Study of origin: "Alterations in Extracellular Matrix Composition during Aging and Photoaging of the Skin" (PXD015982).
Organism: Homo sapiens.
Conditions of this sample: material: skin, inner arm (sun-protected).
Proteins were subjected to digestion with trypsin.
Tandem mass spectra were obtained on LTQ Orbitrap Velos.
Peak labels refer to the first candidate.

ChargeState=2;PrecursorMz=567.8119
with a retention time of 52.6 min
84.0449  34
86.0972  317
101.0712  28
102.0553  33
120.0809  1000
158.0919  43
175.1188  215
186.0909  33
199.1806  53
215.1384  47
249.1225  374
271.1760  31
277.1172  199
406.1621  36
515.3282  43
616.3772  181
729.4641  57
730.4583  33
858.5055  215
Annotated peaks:
| m/z | ion |
|---|---|
| 175.12 | y1 +R |
| 515.33 | y4 +NLI |
| 616.38 | y5 +T |
| 729.46 | y6 +L |
| 858.51 | y7 +E |
| 277.12 | b2 +FE |
| 406.16 | b3 +E |
| 158.09 | y1-NH3 |
| 271.18 | y2-NH3 |
| 249.12 | a2 |
| 215.14 | int LT |
| 84.04 | imm. E-H2O |
| 86.10 | imm. L/I |
| 102.06 | imm. E |
| 120.08 | imm. F |
Top hit: FEELTNLIR, 99%
Formula: C51H83N13O16 | Intensity explained: 95% | Observed mass: 1133.609 Da | Stretches of unproven order: F1-E2, N6-I8